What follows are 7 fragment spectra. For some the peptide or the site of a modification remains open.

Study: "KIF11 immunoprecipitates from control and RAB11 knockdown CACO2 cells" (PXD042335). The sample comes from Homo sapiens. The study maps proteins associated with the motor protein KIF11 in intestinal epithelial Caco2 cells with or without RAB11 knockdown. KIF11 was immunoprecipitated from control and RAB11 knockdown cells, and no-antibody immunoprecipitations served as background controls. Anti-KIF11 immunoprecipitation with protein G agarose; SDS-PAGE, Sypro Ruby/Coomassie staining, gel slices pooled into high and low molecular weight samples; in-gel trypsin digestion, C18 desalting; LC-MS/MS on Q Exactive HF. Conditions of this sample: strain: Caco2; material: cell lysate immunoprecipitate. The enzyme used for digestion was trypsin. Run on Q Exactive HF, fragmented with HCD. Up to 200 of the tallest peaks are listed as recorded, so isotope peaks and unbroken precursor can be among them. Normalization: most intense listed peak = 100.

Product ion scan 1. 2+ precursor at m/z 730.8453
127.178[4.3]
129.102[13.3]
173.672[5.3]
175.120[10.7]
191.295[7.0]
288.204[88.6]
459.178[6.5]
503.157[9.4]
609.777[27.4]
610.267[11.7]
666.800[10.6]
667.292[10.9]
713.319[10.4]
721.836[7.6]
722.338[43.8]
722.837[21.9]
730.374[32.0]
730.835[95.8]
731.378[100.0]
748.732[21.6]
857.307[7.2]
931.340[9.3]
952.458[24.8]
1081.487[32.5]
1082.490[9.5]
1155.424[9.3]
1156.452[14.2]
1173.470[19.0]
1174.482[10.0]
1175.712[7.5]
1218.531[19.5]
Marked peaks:
| m/z | ion |
|---|---|
| 175.120 | y1 |
| 288.204 | y2 |
| 1081.487 | y8 |
| 609.777 | y9 2+ |
| 666.800 | y10 2+ |
| 1156.452 | b9-NH3 |
| 721.836 | precursor-H2O 2+ |
| 722.338 | precursor-NH3 2+ |
| 722.837 | precursor-NH3 2+ 13C |
| 1082.490 | y8 13C |
Sequence: KNHEEEM(diox)KDLR
How sure: probable, 85%
Could also be: other (outside chance, 15%)
Modifications: dioxidation on M7; Bond coverage: 5 of 10; Protein match: Keratin, type I cytoskeletal 10 (KRT10, P13645); Taxon: Homo sapiens

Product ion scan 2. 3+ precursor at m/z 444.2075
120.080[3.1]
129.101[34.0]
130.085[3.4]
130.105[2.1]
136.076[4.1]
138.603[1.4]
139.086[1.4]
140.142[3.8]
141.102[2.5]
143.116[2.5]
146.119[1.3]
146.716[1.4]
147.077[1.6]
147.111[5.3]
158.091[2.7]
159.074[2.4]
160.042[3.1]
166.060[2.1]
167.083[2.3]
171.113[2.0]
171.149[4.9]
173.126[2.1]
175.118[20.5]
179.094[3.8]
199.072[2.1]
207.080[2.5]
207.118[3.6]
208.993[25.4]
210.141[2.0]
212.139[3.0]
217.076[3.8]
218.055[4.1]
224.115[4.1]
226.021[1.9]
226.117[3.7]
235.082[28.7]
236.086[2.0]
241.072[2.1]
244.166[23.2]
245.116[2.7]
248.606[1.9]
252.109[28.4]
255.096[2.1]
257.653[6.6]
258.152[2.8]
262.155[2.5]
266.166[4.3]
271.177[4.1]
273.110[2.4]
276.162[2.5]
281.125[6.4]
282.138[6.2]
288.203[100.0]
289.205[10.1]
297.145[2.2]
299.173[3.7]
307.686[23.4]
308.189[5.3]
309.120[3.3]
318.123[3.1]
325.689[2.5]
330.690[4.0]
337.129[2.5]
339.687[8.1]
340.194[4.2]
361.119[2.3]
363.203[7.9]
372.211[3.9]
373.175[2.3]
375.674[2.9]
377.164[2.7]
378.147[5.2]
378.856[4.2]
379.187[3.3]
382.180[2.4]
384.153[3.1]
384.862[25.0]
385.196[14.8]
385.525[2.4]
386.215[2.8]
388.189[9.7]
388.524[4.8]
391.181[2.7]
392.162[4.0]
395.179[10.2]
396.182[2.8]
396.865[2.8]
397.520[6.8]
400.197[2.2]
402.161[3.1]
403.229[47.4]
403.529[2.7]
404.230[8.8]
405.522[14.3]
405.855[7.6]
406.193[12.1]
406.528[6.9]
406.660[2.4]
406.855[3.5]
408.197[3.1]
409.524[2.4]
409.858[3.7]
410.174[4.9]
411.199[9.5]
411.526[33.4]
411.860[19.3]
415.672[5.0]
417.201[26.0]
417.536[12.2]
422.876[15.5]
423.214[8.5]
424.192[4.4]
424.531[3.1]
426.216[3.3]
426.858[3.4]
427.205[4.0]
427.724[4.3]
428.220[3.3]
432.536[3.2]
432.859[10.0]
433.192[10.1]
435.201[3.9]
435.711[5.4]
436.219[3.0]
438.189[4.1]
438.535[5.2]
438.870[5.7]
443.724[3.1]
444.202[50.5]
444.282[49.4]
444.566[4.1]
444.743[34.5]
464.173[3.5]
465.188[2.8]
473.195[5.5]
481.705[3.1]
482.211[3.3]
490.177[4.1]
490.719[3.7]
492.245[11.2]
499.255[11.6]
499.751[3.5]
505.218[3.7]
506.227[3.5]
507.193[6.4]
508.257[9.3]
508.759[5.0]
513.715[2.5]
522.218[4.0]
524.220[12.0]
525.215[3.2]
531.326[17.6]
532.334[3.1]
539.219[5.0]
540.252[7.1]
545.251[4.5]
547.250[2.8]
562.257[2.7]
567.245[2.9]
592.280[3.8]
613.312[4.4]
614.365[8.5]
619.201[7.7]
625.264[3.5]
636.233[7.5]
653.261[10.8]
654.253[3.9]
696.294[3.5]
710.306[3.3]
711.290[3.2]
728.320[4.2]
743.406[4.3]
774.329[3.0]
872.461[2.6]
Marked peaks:
| m/z | ion |
|---|---|
| 175.118 | y1 |
| 288.203 | y2 |
| 403.229 | y3 |
| 531.326 | y4 |
| 266.166 | y4 2+ |
| 339.687 | y5 2+ |
| 540.252 | y8 2+ |
| 406.193 | y9 3+ |
| 252.109 | b2 |
| 524.220 | b4 |
| 653.261 | b5 |
| 522.218 | b8 2+ |
| 158.091 | y1-NH3 |
| 271.177 | y2-NH3 |
| 257.653 | y4-NH3 2+ |
| 614.365 | y5-CH4SO |
| 307.686 | y5-CH4SO 2+ |
| 743.406 | y6-CH4SO |
| 508.257 | y8-CH4SO 2+ |
| 235.082 | b2-NH3 |
| 377.164 | b3-H2O |
| 378.147 | b3-NH3 |
| 507.193 | b4-NH3 |
| 636.233 | b5-NH3 |
| 318.123 | b5-H2O 2+ |
| 224.115 | a2 |
| 422.876 | precursor-CH4SO 3+ |
| 438.535 | precursor-NH3 3+ |
| 236.086 | b2-NH3 13C |
| 289.205 | y2 13C |
| 308.189 | y5-CH4SO 2+ 13C |
| 404.230 | y3 13C |
| 406.528 | y9 3+ 13C |
| 423.214 | precursor-CH4SO 3+ 13C |
| 438.870 | precursor-NH3 3+ 13C |
| 508.759 | y8-CH4SO 2+ 13C |
| 532.334 | y4 13C |
Sequence: NHE(me)EEM(ox)KDLR
How sure: uncertain, 50%
Could also be: NHEE(me)EM(ox)KDLR (outside chance, 30%); NHEEE(me)M(ox)KDLR (outside chance, 10%)
Protein match: Keratin, type I cytoskeletal 10 (KRT10, P13645); Taxon: Homo sapiens

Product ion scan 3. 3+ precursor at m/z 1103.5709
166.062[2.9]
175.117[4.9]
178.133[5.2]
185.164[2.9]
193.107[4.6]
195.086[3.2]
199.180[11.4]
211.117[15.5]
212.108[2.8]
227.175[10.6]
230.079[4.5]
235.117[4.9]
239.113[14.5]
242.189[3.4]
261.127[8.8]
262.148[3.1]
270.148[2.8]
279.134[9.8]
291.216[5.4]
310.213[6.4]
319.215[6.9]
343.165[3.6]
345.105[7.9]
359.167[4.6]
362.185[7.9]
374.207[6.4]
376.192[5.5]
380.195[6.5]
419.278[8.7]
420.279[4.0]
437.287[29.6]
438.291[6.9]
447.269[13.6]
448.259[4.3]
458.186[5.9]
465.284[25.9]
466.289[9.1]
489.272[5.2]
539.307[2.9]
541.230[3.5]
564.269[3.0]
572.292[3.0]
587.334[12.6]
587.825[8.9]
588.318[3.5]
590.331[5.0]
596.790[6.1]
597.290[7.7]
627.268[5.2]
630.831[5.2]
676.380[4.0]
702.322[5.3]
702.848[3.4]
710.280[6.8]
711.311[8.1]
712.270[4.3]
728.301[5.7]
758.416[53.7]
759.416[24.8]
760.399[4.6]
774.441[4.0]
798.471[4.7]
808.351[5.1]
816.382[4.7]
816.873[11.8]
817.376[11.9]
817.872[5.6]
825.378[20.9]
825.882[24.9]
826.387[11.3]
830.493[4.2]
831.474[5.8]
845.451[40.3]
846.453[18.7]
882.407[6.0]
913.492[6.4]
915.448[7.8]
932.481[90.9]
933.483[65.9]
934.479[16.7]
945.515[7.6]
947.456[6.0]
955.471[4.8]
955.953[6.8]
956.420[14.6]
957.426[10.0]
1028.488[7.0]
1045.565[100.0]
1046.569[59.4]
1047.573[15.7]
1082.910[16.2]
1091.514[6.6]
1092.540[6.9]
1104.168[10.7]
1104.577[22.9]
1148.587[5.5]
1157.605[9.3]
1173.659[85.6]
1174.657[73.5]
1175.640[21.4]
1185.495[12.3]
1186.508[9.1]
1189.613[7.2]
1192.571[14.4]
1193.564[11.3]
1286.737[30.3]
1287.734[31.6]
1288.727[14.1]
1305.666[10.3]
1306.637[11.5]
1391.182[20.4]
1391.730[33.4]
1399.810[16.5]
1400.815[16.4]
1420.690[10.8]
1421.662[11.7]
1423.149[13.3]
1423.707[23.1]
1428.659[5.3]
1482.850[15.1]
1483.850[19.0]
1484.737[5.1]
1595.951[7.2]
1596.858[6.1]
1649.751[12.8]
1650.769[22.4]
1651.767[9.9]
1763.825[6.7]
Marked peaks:
| m/z | ion |
|---|---|
| 175.117 | y1 |
| 262.148 | y2 |
| 376.192 | y3 |
| 489.272 | y4 |
| 590.331 | y5 |
| 758.416 | y7 |
| 845.451 | y8 |
| 932.481 | y9 |
| 1045.565 | y10 |
| 1173.659 | y11 |
| 587.334 | y11 2+ |
| 1286.737 | y12 |
| 1399.810 | y13 |
| 227.175 | b2 |
| 465.284 | b4 |
| 676.380 | b6 |
| 1091.514 | b10 |
| 1192.571 | b11 |
| 596.790 | b11 2+ |
| 1305.666 | b12 |
| 1420.690 | b13 |
| 1649.751 | b15 |
| 825.378 | b15 2+ |
| 359.167 | y3-NH3 |
| 915.448 | y9-NH3 |
| 1595.951 | y15-CH4SO |
| 1157.605 | y21-H2O 2+ |
| 310.213 | b3-H2O |
| 447.269 | b4-H2O |
| 702.322 | b13-NH3 2+ |
| 816.382 | b15-H2O 2+ |
| 816.873 | b15-NH3 2+ |
| 199.180 | a2 |
| 437.287 | a4 |
| 211.117 | TH-CO internal |
| 230.079 | DN internal |
| 235.117 | HP internal |
| 239.113 | TH internal |
| 261.127 | IM(ox) internal |
| 345.105 | DND internal |
| 458.186 | LDND internal |
| 438.291 | a4 13C |
| 466.289 | b4 13C |
| 597.290 | b11 2+ 13C |
| 759.416 | y7 13C |
| 817.376 | b15-NH3 2+ 13C |
| 817.872 | b15-NH3 2+ 13C2 |
| 825.882 | b15 2+ 13C |
| 826.387 | b15 2+ 13C2 |
| 846.453 | y8 13C |
| 933.483 | y9 13C |
| 934.479 | y9 13C2 |
| 1046.569 | y10 13C |
| 1047.573 | y10 13C2 |
| 1174.657 | y11 13C |
| 1287.734 | y12 13C |
| 1288.727 | y12 13C2 |
| 1400.815 | y13 13C |
Sequence: IITHPNFN(-nh3)GNTLDNDIM(ox)LIKLSSPATLNSR
How sure: outside chance, 35%
Could also be: IITHPNFNGN(-nh3)TLDNDIM(ox)LIKLSSPATLNSR (outside chance, 35%); other (outside chance, 30%)

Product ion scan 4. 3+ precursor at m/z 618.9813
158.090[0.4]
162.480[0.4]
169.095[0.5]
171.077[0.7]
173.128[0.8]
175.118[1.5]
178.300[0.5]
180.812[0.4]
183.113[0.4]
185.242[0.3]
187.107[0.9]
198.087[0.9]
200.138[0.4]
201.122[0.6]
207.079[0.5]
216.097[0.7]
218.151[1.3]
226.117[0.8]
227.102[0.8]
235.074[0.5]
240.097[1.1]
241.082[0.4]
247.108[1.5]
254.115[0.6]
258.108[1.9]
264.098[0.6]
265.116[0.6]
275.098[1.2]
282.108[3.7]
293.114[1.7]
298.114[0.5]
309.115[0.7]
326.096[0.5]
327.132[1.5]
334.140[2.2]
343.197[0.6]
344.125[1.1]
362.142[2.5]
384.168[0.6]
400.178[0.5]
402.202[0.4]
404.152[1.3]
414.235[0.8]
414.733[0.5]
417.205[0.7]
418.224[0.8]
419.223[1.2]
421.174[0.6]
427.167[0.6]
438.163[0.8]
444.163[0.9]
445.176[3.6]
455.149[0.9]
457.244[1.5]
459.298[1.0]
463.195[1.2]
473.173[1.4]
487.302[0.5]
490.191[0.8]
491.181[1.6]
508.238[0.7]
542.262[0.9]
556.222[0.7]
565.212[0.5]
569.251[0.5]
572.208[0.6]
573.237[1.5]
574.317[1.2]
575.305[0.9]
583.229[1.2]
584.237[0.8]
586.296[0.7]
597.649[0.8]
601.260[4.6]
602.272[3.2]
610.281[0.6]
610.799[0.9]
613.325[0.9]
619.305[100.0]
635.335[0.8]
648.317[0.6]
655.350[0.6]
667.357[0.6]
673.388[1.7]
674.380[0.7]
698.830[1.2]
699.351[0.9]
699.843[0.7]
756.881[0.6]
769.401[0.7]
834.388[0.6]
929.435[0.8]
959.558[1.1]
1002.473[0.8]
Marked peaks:
| m/z | ion |
|---|---|
| 218.151 | y2 |
| 459.298 | y4 |
| 574.317 | y5 |
| 673.388 | y6 |
| 959.558 | y8 |
| 635.335 | y10 2+ |
| 699.351 | y12 2+ |
| 756.881 | y13 2+ |
| 343.197 | b3 |
| 586.296 | b6 |
| 698.830 | b12 2+ |
| 201.122 | y2-NH3 |
| 226.117 | b2-H2O |
| 227.102 | b2-NH3 |
| 569.251 | b6-NH3 |
| 597.649 | precursor-CH4SO 3+ |
Sequence: KDVDGAYM(ox)TK(cam)VDLQAK
How sure: uncertain, 40%
Could also be: other (uncertain, 60%)

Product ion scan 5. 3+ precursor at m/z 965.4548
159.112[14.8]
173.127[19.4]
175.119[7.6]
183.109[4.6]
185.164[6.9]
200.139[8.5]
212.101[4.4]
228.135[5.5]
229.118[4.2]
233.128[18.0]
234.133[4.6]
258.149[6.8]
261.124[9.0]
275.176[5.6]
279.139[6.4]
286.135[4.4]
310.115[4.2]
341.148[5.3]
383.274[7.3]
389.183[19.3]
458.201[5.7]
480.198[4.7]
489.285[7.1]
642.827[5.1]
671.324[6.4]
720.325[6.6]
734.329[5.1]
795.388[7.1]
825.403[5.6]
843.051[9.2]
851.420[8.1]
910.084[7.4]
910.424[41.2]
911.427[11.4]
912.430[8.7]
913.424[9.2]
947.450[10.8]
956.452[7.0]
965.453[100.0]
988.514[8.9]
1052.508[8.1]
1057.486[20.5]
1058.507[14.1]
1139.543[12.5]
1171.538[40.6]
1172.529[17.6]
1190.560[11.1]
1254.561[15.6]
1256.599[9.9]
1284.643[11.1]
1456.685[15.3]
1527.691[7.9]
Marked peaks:
| m/z | ion |
|---|---|
| 275.176 | y2 |
| 851.420 | y7 |
| 1052.508 | y9 |
| 1139.543 | y10 |
| 1254.561 | y11 |
| 383.274 | b3 |
| 795.388 | b7 |
| 910.424 | b8 |
| 1057.486 | b9 |
| 1171.538 | b10 |
| 1284.643 | b11 |
| 642.827 | b11 2+ |
| 671.324 | b12 2+ |
| 1456.685 | b13 |
| 1527.691 | b14 |
| 258.149 | y2-NH3 |
| 947.450 | y8-H2O |
| 1190.560 | y11-CH4SO |
| 720.325 | b13-NH3 2+ |
| 913.424 | b17-NH3 2+ |
| 956.452 | b18-H2O 2+ |
| 965.453 | precursor 3+ |
| 200.139 | NL-CO internal |
| 228.135 | NL internal |
| 229.118 | LD internal |
| 911.427 | b8 13C |
| 912.430 | b8 13C2 |
Sequence: RLLED(-h2o)GEDFNLGDALDSSNSM(ox)QTIQK
How sure: outside chance, 30%
Could also be: RLLE(-h2o)DGEDFNLGDALDSSNSM(ox)QTIQK (outside chance, 30%); RLLEDGE(-h2o)DFNLGDALDSSNSM(ox)QTIQK (outside chance, 25%); other (outside chance, 15%)
Protein match: Keratin, type I cytoskeletal 18 (KRT18, P05783); Taxon: Homo sapiens

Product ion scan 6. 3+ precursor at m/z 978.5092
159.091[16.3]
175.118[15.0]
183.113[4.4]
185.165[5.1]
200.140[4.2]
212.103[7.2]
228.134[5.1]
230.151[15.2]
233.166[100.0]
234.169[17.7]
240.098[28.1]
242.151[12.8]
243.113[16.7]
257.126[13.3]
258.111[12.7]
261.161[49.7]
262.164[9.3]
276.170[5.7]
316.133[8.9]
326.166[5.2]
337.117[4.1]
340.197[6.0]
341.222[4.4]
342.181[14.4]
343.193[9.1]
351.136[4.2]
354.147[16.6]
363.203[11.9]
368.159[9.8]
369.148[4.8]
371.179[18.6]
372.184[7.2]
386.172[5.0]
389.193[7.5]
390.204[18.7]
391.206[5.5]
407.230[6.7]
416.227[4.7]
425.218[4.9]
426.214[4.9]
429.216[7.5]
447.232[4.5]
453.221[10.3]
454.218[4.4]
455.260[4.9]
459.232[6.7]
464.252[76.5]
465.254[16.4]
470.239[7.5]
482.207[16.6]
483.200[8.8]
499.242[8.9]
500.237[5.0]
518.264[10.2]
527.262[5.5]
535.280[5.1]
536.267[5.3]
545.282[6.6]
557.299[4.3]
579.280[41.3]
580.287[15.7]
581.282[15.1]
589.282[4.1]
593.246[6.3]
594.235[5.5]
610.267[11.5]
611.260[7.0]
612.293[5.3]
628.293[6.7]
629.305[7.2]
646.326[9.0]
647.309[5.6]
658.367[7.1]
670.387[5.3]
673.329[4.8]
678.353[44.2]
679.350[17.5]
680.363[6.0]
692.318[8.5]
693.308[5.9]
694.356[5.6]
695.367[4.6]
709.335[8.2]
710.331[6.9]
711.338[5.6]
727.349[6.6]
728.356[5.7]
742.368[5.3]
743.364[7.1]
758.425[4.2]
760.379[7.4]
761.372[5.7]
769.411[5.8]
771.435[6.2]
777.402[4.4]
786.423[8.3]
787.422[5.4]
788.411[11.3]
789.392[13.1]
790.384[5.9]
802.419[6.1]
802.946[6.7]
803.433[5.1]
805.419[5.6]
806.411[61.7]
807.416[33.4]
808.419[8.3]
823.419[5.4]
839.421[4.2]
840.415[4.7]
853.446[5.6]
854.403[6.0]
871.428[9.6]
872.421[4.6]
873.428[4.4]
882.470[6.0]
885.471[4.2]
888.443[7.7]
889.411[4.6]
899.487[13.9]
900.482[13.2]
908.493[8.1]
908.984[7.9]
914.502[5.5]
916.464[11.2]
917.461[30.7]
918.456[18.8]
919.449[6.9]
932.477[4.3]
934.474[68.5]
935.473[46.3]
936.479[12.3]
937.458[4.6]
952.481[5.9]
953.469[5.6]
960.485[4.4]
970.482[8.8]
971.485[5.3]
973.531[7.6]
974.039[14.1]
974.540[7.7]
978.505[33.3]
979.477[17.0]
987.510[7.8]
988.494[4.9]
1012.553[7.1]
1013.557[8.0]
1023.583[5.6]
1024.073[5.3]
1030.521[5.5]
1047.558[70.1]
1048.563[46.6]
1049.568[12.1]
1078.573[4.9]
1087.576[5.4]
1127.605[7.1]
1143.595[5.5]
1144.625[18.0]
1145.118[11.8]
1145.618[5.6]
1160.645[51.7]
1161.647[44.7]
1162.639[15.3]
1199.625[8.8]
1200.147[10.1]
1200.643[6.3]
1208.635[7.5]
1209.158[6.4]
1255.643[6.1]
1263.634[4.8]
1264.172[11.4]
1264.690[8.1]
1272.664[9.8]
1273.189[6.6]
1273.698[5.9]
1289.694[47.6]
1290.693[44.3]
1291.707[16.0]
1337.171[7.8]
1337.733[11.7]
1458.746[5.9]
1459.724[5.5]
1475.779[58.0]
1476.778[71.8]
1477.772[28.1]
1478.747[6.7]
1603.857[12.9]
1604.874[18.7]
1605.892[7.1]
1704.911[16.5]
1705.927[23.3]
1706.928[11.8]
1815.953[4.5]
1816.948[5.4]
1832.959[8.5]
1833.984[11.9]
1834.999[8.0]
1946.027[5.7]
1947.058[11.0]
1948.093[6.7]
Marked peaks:
| m/z | ion |
|---|---|
| 175.118 | y1 |
| 276.170 | y2 |
| 363.203 | y3 |
| 464.252 | y4 |
| 579.280 | y5 |
| 678.353 | y6 |
| 806.411 | y7 |
| 934.474 | y8 |
| 1047.558 | y9 |
| 1160.645 | y10 |
| 1289.694 | y11 |
| 1475.779 | y12 |
| 1603.857 | y13 |
| 802.419 | y13 2+ |
| 1704.911 | y14 |
| 1833.984 | y15 |
| 917.461 | y15 2+ |
| 1947.058 | y16 |
| 974.039 | y16 2+ |
| 1087.576 | y18 2+ |
| 1144.625 | y19 2+ |
| 1208.635 | y20 2+ |
| 1272.664 | y21 2+ |
| 1337.171 | y22 2+ |
| 261.161 | b2 |
| 390.204 | b3 |
| 518.264 | b4 |
| 646.326 | b5 |
| 760.379 | b6 |
| 888.443 | b7 |
| 987.510 | b8 |
| 1458.746 | b12 |
| 447.232 | y4-NH3 |
| 788.411 | y7-H2O |
| 789.392 | y7-NH3 |
| 916.464 | y8-H2O |
| 459.232 | y8-NH3 2+ |
| 1030.521 | y9-NH3 |
| 1143.595 | y10-NH3 |
| 1815.953 | y15-H2O |
| 1078.573 | y18-H2O 2+ |
| 1199.625 | y20-H2O 2+ |
| 1200.147 | y20-NH3 2+ |
| 1264.172 | y21-NH3 2+ |
| 629.305 | b5-NH3 |
| 742.368 | b6-H2O |
| 970.482 | b8-NH3 |
| 233.166 | a2 |
| 200.140 | QV-CO internal |
| 228.134 | QV internal |
| 230.151 | TK internal |
| 240.098 | EQ-H2O internal |
| 242.151 | LQ internal |
| 243.113 | QN internal |
| 257.126 | QQ internal |
| 258.111 | EQ internal |
| 316.133 | WE internal |
| 341.222 | QVL internal |
| 342.181 | NQV internal |
| 368.159 | EQQ-H2O internal |
| 386.172 | EQQ internal |
| 429.216 | WEL internal |
| 470.239 | QNQV internal |
| 159.091 | Imm-W |
| 234.169 | a2 13C |
| 262.164 | b2 13C |
| 391.206 | b3 13C |
| 465.254 | y4 13C |
| 580.287 | y5 13C |
| 679.350 | y6 13C |
| 807.416 | y7 13C |
| 808.419 | y7 13C2 |
| 935.473 | y8 13C |
| 936.479 | y8 13C2 |
| 971.485 | b8-NH3 13C |
| 974.540 | y16 2+ 13C |
| 1048.563 | y9 13C |
| 1049.568 | y9 13C2 |
| 1145.118 | y19 2+ 13C |
| 1145.618 | y19 2+ 13C2 |
| 1161.647 | y10 13C |
| 1200.643 | y20-NH3 2+ 13C |
| 1290.693 | y11 13C |
| 1291.707 | y11 13C2 |
| 1476.778 | y12 13C |
| 1477.772 | y12 13C2 |
| 1705.927 | y14 13C |
| 1706.928 | y14 13C2 |
| 1816.948 | y15-H2O 13C |
| 1834.999 | y15 13C |
Sequence: FLEQQNQVLQ(deam)TKWELLQQVDTSTR
How sure: uncertain, 55%
Could also be: FLEQQNQ(deam)VLQTKWELLQQVDTSTR (outside chance, 20%); FLEQQNQVLQTKWELLQQVDTSTR with an M+1 precursor (outside chance, 10%); FLEQQN(deam)QVLQTKWELLQQVDTSTR (outside chance, 5%)
Protein match: Keratin, type II cytoskeletal 1 (KRT1, P04264); Taxon: Homo sapiens

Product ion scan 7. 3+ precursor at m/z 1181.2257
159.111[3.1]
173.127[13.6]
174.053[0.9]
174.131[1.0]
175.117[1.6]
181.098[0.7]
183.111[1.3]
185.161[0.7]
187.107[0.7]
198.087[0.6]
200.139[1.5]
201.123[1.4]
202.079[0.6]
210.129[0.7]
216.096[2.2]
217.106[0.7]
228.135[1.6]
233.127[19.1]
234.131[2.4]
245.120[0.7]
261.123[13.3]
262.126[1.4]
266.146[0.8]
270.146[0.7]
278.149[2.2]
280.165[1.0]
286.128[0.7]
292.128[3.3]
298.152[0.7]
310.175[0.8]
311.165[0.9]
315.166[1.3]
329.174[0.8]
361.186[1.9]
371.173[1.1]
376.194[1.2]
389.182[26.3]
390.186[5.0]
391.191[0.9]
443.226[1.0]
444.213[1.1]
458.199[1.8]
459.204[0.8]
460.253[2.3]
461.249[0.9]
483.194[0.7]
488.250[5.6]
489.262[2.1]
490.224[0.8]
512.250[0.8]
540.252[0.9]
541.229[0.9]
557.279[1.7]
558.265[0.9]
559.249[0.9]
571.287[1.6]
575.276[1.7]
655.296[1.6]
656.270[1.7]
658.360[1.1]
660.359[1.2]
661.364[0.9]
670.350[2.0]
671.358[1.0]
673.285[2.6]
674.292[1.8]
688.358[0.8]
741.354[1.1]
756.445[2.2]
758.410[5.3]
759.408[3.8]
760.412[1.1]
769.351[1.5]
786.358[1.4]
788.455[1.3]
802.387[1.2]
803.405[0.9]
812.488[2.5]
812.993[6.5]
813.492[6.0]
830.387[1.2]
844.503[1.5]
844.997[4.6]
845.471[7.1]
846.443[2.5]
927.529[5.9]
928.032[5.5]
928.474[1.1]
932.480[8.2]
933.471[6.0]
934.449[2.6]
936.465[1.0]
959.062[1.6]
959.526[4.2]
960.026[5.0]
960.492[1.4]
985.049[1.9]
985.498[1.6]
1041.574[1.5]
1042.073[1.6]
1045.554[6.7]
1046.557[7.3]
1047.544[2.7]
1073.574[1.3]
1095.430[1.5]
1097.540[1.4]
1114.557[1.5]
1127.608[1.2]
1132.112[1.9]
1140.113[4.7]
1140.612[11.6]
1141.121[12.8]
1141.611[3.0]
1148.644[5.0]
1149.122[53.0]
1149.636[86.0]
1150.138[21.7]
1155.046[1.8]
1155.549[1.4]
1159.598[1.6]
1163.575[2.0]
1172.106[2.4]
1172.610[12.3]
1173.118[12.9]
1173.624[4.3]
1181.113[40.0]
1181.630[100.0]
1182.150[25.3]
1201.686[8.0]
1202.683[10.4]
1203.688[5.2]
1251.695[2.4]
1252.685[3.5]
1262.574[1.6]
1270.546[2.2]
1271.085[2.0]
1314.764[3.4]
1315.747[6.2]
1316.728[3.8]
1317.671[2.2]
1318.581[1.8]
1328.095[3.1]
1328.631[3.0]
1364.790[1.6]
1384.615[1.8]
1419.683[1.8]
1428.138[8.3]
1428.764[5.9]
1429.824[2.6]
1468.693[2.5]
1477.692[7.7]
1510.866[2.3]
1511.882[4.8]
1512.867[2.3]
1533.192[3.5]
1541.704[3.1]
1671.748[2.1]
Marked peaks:
| m/z | ion |
|---|---|
| 175.117 | y1 |
| 361.186 | y3 |
| 460.253 | y4 |
| 266.146 | y5 2+ |
| 1114.557 | y11 |
| 181.098 | b2 |
| 278.149 | b3 |
| 1097.540 | b13 |
| 1477.692 | b33 2+ |
| 1541.704 | b35 2+ |
| 443.226 | y4-NH3 |
| 571.287 | y6-NH3 |
| 1468.693 | b33-H2O 2+ |
| 1533.192 | b35-NH3 2+ |
Sequence: (+26)-GPPGPVGPPGSNGPVGEPGPEGPAGNDGTPGRDGAVGER
How sure: outside chance, 30%
Could also be: other (favoured, 70%)